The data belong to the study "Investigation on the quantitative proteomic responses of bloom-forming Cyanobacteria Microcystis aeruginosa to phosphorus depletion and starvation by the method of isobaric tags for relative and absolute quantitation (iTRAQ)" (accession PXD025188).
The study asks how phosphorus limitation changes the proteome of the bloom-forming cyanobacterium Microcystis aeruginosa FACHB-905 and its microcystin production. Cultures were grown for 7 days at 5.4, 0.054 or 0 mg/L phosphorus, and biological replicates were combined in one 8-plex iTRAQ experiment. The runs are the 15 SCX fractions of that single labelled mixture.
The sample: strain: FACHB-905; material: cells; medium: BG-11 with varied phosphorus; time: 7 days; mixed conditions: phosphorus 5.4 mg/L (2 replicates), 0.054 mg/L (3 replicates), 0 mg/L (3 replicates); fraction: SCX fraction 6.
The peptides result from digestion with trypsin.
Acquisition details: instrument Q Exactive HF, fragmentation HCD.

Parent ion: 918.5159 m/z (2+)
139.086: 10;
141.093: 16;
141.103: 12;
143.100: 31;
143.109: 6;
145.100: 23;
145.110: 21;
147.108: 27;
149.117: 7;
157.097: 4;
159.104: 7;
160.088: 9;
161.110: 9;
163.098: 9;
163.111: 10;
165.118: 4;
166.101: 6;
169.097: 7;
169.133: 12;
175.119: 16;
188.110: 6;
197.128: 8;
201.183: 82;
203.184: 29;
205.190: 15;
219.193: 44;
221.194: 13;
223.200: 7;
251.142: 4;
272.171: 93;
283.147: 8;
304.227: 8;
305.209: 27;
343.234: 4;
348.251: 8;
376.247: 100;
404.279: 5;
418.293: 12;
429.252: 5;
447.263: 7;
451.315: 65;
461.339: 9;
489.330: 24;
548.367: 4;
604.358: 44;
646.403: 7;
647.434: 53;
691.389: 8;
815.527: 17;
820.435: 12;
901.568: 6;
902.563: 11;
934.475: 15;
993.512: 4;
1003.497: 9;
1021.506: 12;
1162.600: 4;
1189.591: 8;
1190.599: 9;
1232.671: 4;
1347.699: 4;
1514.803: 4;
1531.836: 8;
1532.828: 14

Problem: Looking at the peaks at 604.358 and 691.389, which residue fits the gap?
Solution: Gap of 87.031 observed, consistent with residue mass 87.032 for serine (S).

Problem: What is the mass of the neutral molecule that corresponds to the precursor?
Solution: 1835.017 Da, which is the difference m/z − 1.00728 multiplied by 2.

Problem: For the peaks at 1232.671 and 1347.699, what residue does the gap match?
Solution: They sit 115.028 apart, and that matches aspartate (D) (residue mass 115.027).

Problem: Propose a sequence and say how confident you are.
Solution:
#1 (itraq8)-AIDSENSPAPVK(itraq8) (0.99)

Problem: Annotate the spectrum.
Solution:
305.209: whole tag
348.251: a1
376.247: b1
451.315: y1
461.339: a2
489.330: b2
604.358: b3
647.434: y3
691.389: b4
815.527: y5
820.435: b5
902.563: y6
934.475: b6
993.512: a7
1003.497: b7-H2O
1021.506: b7
1189.591: b9
1190.599: b9 13C
1232.671: y9
1347.699: y10

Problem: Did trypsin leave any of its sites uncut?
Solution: No site was missed.

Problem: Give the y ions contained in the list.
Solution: y1, y3, y5, y6, y9 and y10.

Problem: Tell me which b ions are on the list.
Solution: b1, b2, b3, b4, b5, b6, b7 and b9.